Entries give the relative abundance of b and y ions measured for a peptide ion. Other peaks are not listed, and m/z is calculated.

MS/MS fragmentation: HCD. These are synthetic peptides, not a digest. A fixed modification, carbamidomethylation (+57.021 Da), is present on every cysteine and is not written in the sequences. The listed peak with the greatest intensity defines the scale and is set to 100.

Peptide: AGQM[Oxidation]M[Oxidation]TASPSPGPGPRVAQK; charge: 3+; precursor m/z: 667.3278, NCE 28
1) [129.066,8] [b2]
2) [147.113,11] [y1]
3) [257.124,24] [b3]
4) [275.171,2] [y2]
5) [346.208,4] [y3]
6) [404.160,24] [b4]
7) [426.756,17] [y8^2+]
8) [455.267,5] [y9^2+]
9) [503.793,96] [y10^2+]
10) [547.309,8] [y11^2+]
11) [551.195,8] [b5]
12) [595.836,100] [y12^2+]
13) [639.352,100] [y13^2+]
14) [652.243,9] [b6]
15) [674.870,66] [y14^2+]
16) [723.280,10] [b7]
17) [725.394,72] [y15^2+]
18) [798.912,59] [y16^2+]
19) [810.312,13] [b8]
20) [852.505,12] [y8]
21) [863.406,2] [b18^2+]
22) [872.429,41] [y17^2+]
23) [909.526,12] [y9]
24) [927.435,4] [b19^2+]
25) [936.459,2] [y18^2+]
26) [994.397,10] [b10]
27) [1006.579,25] [y10]
28) [1093.611,5] [y11]
29) [1190.664,6] [y12]

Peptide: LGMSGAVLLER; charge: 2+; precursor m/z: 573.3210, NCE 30
1) [171.113,13] [b2]
2) [175.119,10] [y1]
3) [302.153,7] [b3]
4) [304.162,8] [y2]
5) [389.185,5] [b4]
6) [417.246,13] [y3]
7) [446.207,2] [b5]
8) [488.268,3] [y9^2+]
9) [517.244,2] [b6]
10) [530.330,31] [y4]
11) [616.312,2] [b7]
12) [629.398,34] [y5]
13) [700.435,18] [y6]
14) [757.457,61] [y7]
15) [844.489,100] [y8]
16) [975.529,16] [y9]
17) [1032.551,43] [y10]

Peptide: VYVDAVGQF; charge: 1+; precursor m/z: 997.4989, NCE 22
1) [263.139,5] [b2]
2) [294.145,4] [y2]
3) [351.166,7] [y3]
4) [362.207,4] [b3]
5) [450.235,17] [y4]
6) [477.234,7] [b4]
7) [521.272,12] [y5]
8) [548.271,98] [b5]
9) [636.299,15] [y6]
10) [647.340,100] [b6]
11) [704.361,23] [b7]
12) [735.367,12] [y7]
13) [832.420,61] [b8]
14) [898.430,1] [y8]

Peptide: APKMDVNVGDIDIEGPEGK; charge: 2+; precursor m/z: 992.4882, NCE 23
1) [204.134,9] [y2]
2) [297.192,13] [b3]
3) [428.233,10] [b4]
4) [487.251,42] [y5]
5) [543.260,12] [b5]
6) [616.294,10] [y6]
7) [642.328,37] [b6]
8) [729.378,28] [y7]
9) [756.371,10] [b7]
10) [844.405,13] [y8]
11) [855.439,49] [b8]
12) [908.443,100] [y17^2+]
13) [956.970,12] [y18^2+]
14) [957.489,49] [y9]
15) [1027.488,15] [b10]
16) [1129.537,62] [y11]
17) [1228.606,10] [y12]
18) [1255.599,28] [b12]
19) [1342.649,24] [y13]

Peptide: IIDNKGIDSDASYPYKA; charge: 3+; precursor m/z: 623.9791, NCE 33
1) [218.150,52] [y2]
2) [227.175,25] [b2]
3) [239.637,5] [y4^2+]
4) [321.168,3] [y5^2+]
5) [342.202,3] [b3]
6) [381.213,11] [y3]
7) [435.240,1] [b8^2+]
8) [456.245,1] [b4]
9) [478.266,100] [y4]
10) [536.269,5] [b10^2+]
11) [584.340,2] [b5]
12) [615.304,2] [b12^2+]
13) [641.329,19] [y5]
14) [707.846,8] [y13^2+]
15) [728.361,14] [y6]
16) [754.446,3] [b7]
17) [764.868,9] [y14^2+]
18) [799.398,12] [y7]
19) [822.381,19] [y15^2+]
20) [869.473,3] [b8]
21) [878.923,13] [y16^2+]
22) [914.425,6] [y8]
23) [1001.457,8] [y9]
24) [1071.532,4] [b10]
25) [1116.484,14] [y10]
26) [1142.569,1] [b11]
27) [1229.601,5] [b12]
28) [1286.590,17] [y12]

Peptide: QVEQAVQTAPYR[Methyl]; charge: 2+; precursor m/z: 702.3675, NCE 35
1) [189.135,21] [y1]
2) [228.134,27] [b2]
3) [352.198,3] [y2]
4) [357.177,26] [b3]
5) [375.201,13] [y6^2+]
6) [449.251,44] [y3]
7) [520.288,31] [y4]
8) [556.273,7] [b5]
9) [621.336,54] [y5]
10) [749.394,100] [y6]
11) [848.462,87] [y7]
12) [919.500,77] [y8]
13) [1047.558,44] [y9]
14) [1176.601,87] [y10]
15) [1275.669,7] [y11]

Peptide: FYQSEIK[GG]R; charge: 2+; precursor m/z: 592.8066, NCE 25
1) [175.119,13] [y1]
2) [311.139,41] [b2]
3) [417.257,15] [y2]
4) [437.741,38] [y6^2+]
5) [439.198,23] [b3]
6) [519.272,25] [y7^2+]
7) [526.230,4] [b4]
8) [530.341,23] [y3]
9) [655.272,6] [b5]
10) [659.383,21] [y4]
11) [746.416,100] [y5]
12) [874.474,94] [y6]
13) [1010.494,6] [b7]
14) [1037.537,8] [y7]

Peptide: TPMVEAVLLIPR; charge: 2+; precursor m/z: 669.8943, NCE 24
1) [199.108,14] [b2]
2) [272.172,49] [y2]
3) [330.148,22] [b3]
4) [385.256,42] [y3]
5) [429.217,47] [b4]
6) [498.340,33] [y4]
7) [558.259,23] [b5]
8) [570.844,7] [y10^2+]
9) [611.424,47] [y5]
10) [619.370,40] [y11^2+]
11) [629.296,21] [b6]
12) [710.492,34] [y6]
13) [728.365,23] [b7]
14) [781.529,45] [y7]
15) [841.449,18] [b8]
16) [910.572,100] [y8]
17) [954.533,24] [b9]
18) [1009.640,41] [y9]
19) [1067.617,14] [b10]
20) [1140.681,27] [y10]

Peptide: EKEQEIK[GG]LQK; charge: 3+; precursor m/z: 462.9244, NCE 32
1) [147.113,40] [y1]
2) [258.145,43] [b2]
3) [275.171,30] [y2]
4) [315.700,4] [y4^2+]
5) [322.648,1] [b5^2+]
6) [372.242,6] [y5^2+]
7) [388.255,62] [y3]
8) [515.246,9] [b4]
9) [556.801,2] [b8^2+]
10) [630.393,100] [y4]
11) [644.289,22] [b5]
12) [743.477,16] [y5]
13) [757.373,10] [b6]
14) [872.520,5] [y6]
15) [999.511,2] [b7]

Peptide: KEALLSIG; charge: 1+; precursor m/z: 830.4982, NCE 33
1) [189.123,6] [y2]
2) [258.145,51] [b2]
3) [276.155,5] [y3]
4) [329.182,35] [b3]
5) [442.266,90] [b4]
6) [555.350,100] [b5]
7) [642.382,63] [b6]
8) [755.466,48] [b7]

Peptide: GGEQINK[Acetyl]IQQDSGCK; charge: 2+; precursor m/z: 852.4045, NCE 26
1) [115.050,5] [b2]
2) [147.113,7] [y1]
3) [244.093,22] [b3]
4) [307.143,8] [y2]
5) [364.165,16] [y3]
6) [372.151,47] [b4]
7) [451.197,28] [y4]
8) [468.216,8] [y8^2+]
9) [485.235,28] [b5]
10) [566.224,29] [y5]
11) [599.278,10] [b6]
12) [610.290,4] [y10^2+]
13) [666.832,3] [y11^2+]
14) [694.282,37] [y6]
15) [730.862,9] [y12^2+]
16) [769.384,31] [b7]
17) [795.383,2] [y13^2+]
18) [822.341,94] [y7]
19) [882.468,23] [b8]
20) [935.425,77] [y8]
21) [1010.527,7] [b9]
22) [1105.531,34] [y9]
23) [1138.585,4] [b10]
24) [1219.574,100] [y10]
25) [1253.612,3] [b11]
26) [1332.658,28] [y11]
27) [1340.644,2] [b12]
28) [1460.716,2] [y12]
29) [1557.696,2] [b14]

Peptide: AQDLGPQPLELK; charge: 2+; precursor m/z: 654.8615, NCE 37
1) [147.113,11] [y1]
2) [200.103,50] [b2]
3) [260.197,17] [y2]
4) [315.130,74] [b3]
5) [389.239,11] [y3]
6) [412.747,2] [y7^2+]
7) [428.214,1] [b4]
8) [485.235,3] [b5]
9) [502.324,4] [y4]
10) [599.376,100] [y5]
11) [727.435,2] [y6]
12) [824.488,21] [y7]
13) [881.509,38] [y8]
14) [994.593,10] [y9]
15) [1109.620,16] [y10]

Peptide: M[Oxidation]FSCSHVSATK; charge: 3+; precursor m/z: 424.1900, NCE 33
1) [147.113,86] [y1]
2) [248.160,61] [y2]
3) [295.111,11] [b2]
4) [319.198,19] [y3]
5) [321.682,27] [y6^2+]
6) [365.198,29] [y7^2+]
7) [382.143,4] [b3]
8) [383.636,2] [b6^2+]
9) [406.230,100] [y4]
10) [445.213,48] [y8^2+]
11) [488.729,58] [y9^2+]
12) [505.298,66] [y5]
13) [562.264,8] [y10^2+]
14) [629.206,16] [b5]
15) [642.357,25] [y6]
16) [729.389,30] [y7]
17) [889.420,9] [y8]
18) [976.452,5] [y9]